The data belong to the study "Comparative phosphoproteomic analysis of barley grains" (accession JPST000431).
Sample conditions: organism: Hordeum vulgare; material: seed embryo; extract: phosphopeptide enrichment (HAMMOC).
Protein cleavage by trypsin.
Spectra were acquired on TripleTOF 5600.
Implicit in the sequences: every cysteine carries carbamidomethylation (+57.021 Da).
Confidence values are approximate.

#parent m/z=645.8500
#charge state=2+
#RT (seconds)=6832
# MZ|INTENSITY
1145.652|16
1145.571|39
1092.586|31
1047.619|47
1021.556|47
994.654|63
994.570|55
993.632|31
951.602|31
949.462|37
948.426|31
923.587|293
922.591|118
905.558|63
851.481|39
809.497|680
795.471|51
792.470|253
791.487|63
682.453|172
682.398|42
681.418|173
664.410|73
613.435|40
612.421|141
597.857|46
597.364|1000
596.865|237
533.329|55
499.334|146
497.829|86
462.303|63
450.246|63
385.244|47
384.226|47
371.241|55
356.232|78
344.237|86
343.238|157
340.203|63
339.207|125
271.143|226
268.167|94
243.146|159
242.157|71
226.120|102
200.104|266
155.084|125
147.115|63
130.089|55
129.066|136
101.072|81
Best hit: GAAALQS[Phospho]LRPVK [99%]
Mods: phosphorylation on S7; Mass error: -0.2 ppm; Matched intensity: 40%; Bond coverage: 8 of 11; Precursor neutral mass: 1289.685 Da; Residues the ladder does not order: G1-A2, Q6-S7, P10-V11
Peaks accounted for: 101.072: a2 | 129.066: b2 | 147.115: y1 | 200.104: b3 | 243.146: a4 | 271.143: b4 | 343.238: y3 | 356.232: a5 | 384.226: b5 | 499.334: y4 | 596.865: parent-H3PO4(2+) | 612.421: y5 | 809.497: y7-H3PO4 | 922.591: y8-H3PO4 | 993.632: y9-H3PO4